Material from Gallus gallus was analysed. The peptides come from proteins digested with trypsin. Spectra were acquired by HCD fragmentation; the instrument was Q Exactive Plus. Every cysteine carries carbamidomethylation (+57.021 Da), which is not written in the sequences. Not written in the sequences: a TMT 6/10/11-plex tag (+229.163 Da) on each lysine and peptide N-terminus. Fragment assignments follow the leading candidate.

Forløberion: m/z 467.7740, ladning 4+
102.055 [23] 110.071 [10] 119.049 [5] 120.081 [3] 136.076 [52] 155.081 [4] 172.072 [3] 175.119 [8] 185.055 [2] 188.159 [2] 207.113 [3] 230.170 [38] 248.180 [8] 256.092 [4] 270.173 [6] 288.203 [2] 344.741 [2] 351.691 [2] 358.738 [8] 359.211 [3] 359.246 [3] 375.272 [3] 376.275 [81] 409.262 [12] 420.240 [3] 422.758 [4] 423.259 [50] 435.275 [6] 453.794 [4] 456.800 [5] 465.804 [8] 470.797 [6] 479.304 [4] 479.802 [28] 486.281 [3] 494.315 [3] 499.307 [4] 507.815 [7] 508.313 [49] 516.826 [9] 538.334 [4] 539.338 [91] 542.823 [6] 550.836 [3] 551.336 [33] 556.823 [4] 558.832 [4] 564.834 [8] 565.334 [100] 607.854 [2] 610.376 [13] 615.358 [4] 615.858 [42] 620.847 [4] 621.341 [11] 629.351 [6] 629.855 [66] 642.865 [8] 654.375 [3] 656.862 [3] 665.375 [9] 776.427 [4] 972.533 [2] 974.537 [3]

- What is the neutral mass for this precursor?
  The expression (m/z − 1.00728) × 4 evaluates to 1867.067 Da.

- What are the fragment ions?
  565.334 is b6^2+, 539.338 is y2, 376.275 is y1, 629.855 is b7^2+, 136.076 is imm Y, 423.259 is b3^2+, 508.313 is b5^2+, 230.170 is tag ion, 479.802 is b4^2+, 102.055 is imm E, 610.376 is y3, 621.341 is b7-NH3^2+, 665.375 is b8^2+, 358.738 is b2^2+, 470.797 is b4-H2O^2+, 270.173 is y2^2+, 556.823 is b6-NH3^2+, 499.307 is b5-H2O^2+, 620.847 is b7-H2O^2+, 172.072 is internal GN, 656.862 is b8-NH3^2+, 359.211 is b1, 359.246 is y1-NH3

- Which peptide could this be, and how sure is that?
  EKELGNEAYK (very strong)

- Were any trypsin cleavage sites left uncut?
  Missed sites: 1, after K2.

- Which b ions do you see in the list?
  b1, b2, b3, b4, b5, b6, b7 and b8.

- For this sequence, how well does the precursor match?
  The calculated m/z comes out at 467.7738, for an error of +0.5 ppm.

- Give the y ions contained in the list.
  y1, y2 and y3.